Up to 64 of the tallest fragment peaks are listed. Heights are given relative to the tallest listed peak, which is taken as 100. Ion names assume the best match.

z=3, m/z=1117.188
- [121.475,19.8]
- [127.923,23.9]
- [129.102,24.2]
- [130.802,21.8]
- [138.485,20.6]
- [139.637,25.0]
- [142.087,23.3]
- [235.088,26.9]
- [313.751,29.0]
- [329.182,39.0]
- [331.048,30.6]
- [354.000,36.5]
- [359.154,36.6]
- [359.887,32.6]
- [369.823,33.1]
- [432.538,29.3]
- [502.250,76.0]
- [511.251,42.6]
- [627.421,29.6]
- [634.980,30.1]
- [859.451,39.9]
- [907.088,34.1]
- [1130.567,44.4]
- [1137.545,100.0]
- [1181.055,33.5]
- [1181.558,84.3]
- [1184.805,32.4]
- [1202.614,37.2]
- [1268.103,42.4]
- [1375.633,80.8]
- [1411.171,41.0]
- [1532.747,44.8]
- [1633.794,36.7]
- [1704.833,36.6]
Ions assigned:
502.25  y4
859.45  y8
1130.57  y11 +EAA
1532.75  y15
1633.79  y16 +T
1704.83  y17 +A
1137.55  y23++
1181.06  y24++ +S
129.10  y1-H2O
511.25  b6-H2O
329.18  int(GVAT)
359.15  int(EAAS)
1181.56  y24++ isotope
Ranking:
1) AEGVATASETASPASNEAATTETAEAASAAKPEEK at M+1 - speculative, 25%
2) AEGVATASETASPASN(+0.98)EAATTETAEAASAAKPEEK - speculative, 5%
A deamidated peptide is hard to tell from a heavier isotope of the unmodified one.
Observed mass: 3348.542 Da (M+1 peak)

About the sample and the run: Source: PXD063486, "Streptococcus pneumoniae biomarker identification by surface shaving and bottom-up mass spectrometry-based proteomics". The sample material stems from Streptococcus pneumoniae. Surface proteomics of 11 genetically diverse clinical Streptococcus pneumoniae strains, selected by pan-genome analysis, to find species-specific protein and peptide biomarkers for diagnostics and treatment targets. Each strain was surface-shaved with trypsin in three biological replicates and analysed by label-free LC-MS/MS. Sample details: strain: CCUG 17113; material: intact cells (surface-shaved peptides); medium: Columbia agar with 5% horse blood; time: 18 h (stationary phase); extract: trypsin surface shaving; method: Orbitrap Fusion Lumos, DDA. Protease for the digest: trypsin.